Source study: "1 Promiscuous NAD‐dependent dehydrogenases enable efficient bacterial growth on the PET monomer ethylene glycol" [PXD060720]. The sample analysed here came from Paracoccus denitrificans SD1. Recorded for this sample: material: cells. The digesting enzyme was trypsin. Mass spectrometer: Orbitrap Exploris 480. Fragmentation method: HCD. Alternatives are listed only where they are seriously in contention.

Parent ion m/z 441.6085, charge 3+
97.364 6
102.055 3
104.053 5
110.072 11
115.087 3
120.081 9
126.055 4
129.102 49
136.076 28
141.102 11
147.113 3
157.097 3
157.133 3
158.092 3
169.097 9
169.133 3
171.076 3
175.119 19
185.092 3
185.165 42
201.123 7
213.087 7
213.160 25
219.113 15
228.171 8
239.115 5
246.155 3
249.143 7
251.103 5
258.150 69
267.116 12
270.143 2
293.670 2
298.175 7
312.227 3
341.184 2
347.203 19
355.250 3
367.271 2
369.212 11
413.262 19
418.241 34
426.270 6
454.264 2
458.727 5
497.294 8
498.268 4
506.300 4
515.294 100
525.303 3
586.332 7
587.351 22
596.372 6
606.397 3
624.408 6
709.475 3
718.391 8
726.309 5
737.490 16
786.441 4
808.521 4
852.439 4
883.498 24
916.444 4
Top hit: VLVKPSLAPATAR
Estimated probability: 99%
Also possible: none
PTMs: none | Elemental formula: C60H107N17O16 | Matched intensity: 65% | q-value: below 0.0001 | Source protein: FAD linked oxidase domain protein (Pden_4398, A1BAB8) | Organism: Paracoccus denitrificans
Matched peaks:
97.364 6 none
102.055 3 none
104.053 5 none
110.072 11 none
115.087 3 none
120.081 9 none
126.055 4 none
129.102 49 none
136.076 28 none
141.102 11 int. AP-CO
147.113 3 none
157.097 3 int. PS-CO
157.133 3 none
158.092 3 y1-NH3
169.097 9 int. AP
169.133 3 none
171.076 3 none
175.119 19 y1
185.092 3 int. PS
185.165 42 a2
201.123 7 int. SL
213.087 7 none
213.160 25 b2
219.113 15 none
228.171 8 int. VK
239.115 5 none
246.155 3 y2
249.143 7 y5-H2O^2
251.103 5 none
258.150 69 y5^2
267.116 12 none
270.143 2 int. PAT
293.670 2 y6^2
298.175 7 int. PSL
312.227 3 b3
341.184 2 int. APAT
347.203 19 y3
355.250 3 none
367.271 2 none
369.212 11 int. PSLA
413.262 19 none
418.241 34 y4
426.270 6 int. KPSL
454.264 2 none
458.727 5 none
497.294 8 y10-H2O^2
498.268 4 y5-NH3
506.300 4 y10^2
515.294 100 y5
525.303 3 none
586.332 7 y6
587.351 22 none
596.372 6 none
606.397 3 b6-H2O
624.408 6 b6
709.475 3 none
718.391 8 none
726.309 5 none
737.490 16 b7
786.441 4 y8
808.521 4 b8
852.439 4 none
883.498 24 y9
916.444 4 none